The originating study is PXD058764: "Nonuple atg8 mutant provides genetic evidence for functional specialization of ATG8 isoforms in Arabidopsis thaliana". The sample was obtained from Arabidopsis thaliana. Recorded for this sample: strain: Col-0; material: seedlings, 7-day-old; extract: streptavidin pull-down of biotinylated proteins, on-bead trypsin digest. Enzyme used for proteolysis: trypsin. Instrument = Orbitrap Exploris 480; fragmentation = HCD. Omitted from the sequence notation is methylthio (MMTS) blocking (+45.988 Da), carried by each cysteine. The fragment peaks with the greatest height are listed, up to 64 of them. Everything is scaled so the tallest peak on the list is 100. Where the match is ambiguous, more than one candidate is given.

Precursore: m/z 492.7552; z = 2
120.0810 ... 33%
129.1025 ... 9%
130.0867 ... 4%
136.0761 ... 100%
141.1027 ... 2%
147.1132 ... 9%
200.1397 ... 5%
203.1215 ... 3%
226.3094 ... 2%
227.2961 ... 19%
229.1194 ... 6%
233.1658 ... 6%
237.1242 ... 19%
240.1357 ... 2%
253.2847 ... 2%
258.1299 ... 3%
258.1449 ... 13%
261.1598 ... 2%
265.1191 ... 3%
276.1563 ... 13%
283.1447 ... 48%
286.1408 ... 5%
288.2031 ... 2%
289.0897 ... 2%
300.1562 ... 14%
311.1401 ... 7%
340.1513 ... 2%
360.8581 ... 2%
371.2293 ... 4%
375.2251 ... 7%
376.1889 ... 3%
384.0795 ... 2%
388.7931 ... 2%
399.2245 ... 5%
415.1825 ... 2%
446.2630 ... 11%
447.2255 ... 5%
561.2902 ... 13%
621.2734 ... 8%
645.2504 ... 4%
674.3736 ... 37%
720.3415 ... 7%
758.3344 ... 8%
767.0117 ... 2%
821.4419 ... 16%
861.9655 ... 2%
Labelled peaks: 147.1132 y1 +K, 276.1563 y2 +E, 375.2251 y3 +V, 446.2630 y4 +A, 561.2902 y5 +D, 674.3736 y6 +L, 821.4419 y7 +F, 311.1401 b2 +YF, 129.1025 y1-H2O, 130.0867 y1-NH3, 258.1449 y2-H2O, 283.1447 a2, 229.1194 internal-LD, 233.1658 internal-FL-CO, 261.1598 internal-FL, 286.1408 internal-DAV, 300.1562 internal-LDA, 376.1889 internal-FLD, 399.2245 internal-LDAV, 415.1825 internal-DAVE, 447.2255 internal-FLDA, 120.0810 imm(F), 136.0761 imm(Y)
Match: YFLDAVEK
Estimated confidence: very strong, 99%
Chemical formula: C47H69N9O14 | Matched intensity: 78% | Backbone bonds with an ion: 7 of 7 | Precursor neutral mass: 983.496 Da | Order not shown by the fragments: none